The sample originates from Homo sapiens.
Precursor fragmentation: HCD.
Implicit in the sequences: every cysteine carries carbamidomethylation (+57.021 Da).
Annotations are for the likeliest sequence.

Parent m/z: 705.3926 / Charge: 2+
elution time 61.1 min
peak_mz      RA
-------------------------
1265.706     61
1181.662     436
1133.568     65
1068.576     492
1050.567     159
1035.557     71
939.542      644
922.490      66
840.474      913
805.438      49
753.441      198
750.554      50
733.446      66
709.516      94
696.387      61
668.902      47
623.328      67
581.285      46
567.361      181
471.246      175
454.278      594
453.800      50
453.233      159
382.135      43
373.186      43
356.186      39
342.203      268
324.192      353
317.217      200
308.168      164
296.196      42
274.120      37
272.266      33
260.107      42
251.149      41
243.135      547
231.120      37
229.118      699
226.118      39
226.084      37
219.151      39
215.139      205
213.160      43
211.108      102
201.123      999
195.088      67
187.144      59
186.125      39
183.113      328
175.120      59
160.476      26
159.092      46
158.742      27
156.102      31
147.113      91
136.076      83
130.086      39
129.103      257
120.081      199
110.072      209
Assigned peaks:
110.072 immonium H
129.103 y1-18
130.086 y1-17
147.113 y1
159.092 immonium W
195.088 internal-HG
201.123 a2
211.108 b2-18
213.160 internal-VL
215.139 internal-LE-28
229.118 b2
243.135 internal-LE
251.149 internal-LH
274.120 internal-SW
317.217 y3
324.192 b3-18
342.203 b3
373.186 internal-VSW
453.233 b4-18
454.278 y4
471.246 b4
567.361 y5
696.387 precursor-18^2
753.441 y6
840.474 y7
939.542 y8
1050.567 y9-18
1068.576 y9
1181.662 y10
ID: EVLEVSWLHGLK [firm, 99%]
Formula: C66H104N16O18
Theoretical neutral mass: 1408.7715 Da
Mass error: -0.6 ppm
Intensity explained: 80%
Cleavages seen: 9 of 11